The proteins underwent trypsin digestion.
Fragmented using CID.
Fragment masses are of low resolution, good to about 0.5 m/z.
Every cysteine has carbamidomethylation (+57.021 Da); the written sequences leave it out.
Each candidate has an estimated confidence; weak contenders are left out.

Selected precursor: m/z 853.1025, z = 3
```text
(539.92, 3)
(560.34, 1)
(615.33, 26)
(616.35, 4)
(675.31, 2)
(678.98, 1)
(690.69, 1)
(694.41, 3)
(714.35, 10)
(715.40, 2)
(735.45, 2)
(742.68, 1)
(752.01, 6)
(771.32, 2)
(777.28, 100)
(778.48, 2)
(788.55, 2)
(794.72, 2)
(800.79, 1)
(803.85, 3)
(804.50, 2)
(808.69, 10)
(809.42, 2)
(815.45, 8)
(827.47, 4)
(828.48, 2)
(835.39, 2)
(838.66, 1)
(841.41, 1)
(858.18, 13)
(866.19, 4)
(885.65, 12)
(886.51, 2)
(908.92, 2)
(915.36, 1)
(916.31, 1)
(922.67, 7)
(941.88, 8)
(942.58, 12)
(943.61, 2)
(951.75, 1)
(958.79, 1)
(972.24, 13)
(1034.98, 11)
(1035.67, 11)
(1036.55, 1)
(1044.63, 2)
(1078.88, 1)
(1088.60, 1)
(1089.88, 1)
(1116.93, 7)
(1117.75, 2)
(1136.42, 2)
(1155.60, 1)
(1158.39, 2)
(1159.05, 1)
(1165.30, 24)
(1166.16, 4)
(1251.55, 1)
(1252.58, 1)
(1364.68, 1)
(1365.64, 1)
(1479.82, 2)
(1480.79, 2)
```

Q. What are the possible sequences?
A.
#1 LDPYWLYHLYDK(+8)DIVPFEGR(+10): confident, 99%

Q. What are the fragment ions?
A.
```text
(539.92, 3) [y(9)++]
(560.34, 1) [unknown]
(615.33, 26) [y(5)]
(616.35, 4) [y(5) isotope]
(675.31, 2) [unknown]
(678.98, 1) [unknown]
(690.69, 1) [unknown]
(694.41, 3) [unknown]
(714.35, 10) [y(6)]
(715.40, 2) [y(6) isotope]
(735.45, 2) [y(12)++]
(742.68, 1) [unknown]
(752.01, 6) [unknown]
(771.32, 2) [unknown]
(777.28, 100) [y(18)+++]
(778.48, 2) [unknown]
(788.55, 2) [b(6)]
(794.72, 2) [unknown]
(800.79, 1) [unknown]
(803.85, 3) [y(13)++]
(804.50, 2) [unknown]
(808.69, 10) [b(12)++]
(809.42, 2) [y(7)-H2O]
(815.45, 8) [unknown]
(827.47, 4) [y(7)]
(828.48, 2) [y(7) isotope]
(835.39, 2) [unknown]
(838.66, 1) [unknown]
(841.41, 1) [unknown]
(858.18, 13) [unknown]
(866.19, 4) [b(13)++]
(885.65, 12) [y(14)++]
(886.51, 2) [unknown]
(908.92, 2) [unknown]
(915.36, 1) [unknown]
(916.31, 1) [unknown]
(922.67, 7) [b(14)++]
(941.88, 8) [y(15)++]
(942.58, 12) [y(8)]
(943.61, 2) [y(8) isotope]
(951.75, 1) [unknown]
(958.79, 1) [unknown]
(972.24, 13) [b(15)++]
(1034.98, 11) [y(16)++]
(1035.67, 11) [unknown]
(1036.55, 1) [unknown]
(1044.63, 2) [unknown]
(1078.88, 1) [unknown]
(1088.60, 1) [unknown]
(1089.88, 1) [unknown]
(1116.93, 7) [y(17)++]
(1117.75, 2) [unknown]
(1136.42, 2) [unknown]
(1155.60, 1) [unknown]
(1158.39, 2) [unknown]
(1159.05, 1) [unknown]
(1165.30, 24) [y(18)++]
(1166.16, 4) [unknown]
(1251.55, 1) [unknown]
(1252.58, 1) [unknown]
(1364.68, 1) [unknown]
(1365.64, 1) [unknown]
(1479.82, 2) [unknown]
(1480.79, 2) [unknown]
```

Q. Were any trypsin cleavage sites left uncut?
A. There are none.